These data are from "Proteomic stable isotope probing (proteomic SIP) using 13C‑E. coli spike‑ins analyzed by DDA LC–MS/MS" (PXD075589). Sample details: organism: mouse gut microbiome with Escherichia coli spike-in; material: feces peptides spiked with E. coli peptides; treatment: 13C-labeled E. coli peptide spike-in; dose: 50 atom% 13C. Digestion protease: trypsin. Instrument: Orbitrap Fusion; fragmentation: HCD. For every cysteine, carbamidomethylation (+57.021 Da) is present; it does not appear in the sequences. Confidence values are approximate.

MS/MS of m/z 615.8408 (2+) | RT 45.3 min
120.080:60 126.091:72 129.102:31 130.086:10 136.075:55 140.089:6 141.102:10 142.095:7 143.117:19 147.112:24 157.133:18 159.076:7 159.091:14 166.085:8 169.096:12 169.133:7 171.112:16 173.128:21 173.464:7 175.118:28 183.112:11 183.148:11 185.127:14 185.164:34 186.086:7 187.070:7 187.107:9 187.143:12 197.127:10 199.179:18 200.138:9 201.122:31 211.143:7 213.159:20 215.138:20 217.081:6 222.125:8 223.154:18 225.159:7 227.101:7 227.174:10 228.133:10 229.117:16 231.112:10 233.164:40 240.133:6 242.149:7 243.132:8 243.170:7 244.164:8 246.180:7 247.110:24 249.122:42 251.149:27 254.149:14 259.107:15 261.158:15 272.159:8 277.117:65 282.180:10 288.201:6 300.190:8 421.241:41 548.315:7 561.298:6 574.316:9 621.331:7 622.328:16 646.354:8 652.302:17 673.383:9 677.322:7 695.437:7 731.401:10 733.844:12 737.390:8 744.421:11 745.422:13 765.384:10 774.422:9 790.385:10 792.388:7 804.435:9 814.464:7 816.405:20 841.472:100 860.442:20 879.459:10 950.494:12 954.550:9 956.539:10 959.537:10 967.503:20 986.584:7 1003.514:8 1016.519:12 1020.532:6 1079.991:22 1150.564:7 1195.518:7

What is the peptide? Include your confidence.
EFIPAVEQGLK
Chance of being right: 99%
Also possible: none found

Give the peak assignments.
147.112 y1 | 574.316 y5 | 673.383 y6 | 744.421 y7 | 841.472 y8 | 421.241 y8^2+ | 954.550 y9 | 277.117 b2 | 129.102 y1-18 | 130.086 y1-17 | 243.170 y2-17 | 300.190 y3-17 | 259.107 b2-18 | 249.122 a2 | 282.180 internal-IPA | 120.080 imm. F

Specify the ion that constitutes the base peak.
m/z 841.472 represents y8, namely the last 8 residues (PAVEQGLK), charge 1+.

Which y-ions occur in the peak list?
y1, y5, y6, y7, y8 and y9.

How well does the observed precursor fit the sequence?
theoretical_mz=615.8401; error=+1.2 ppm.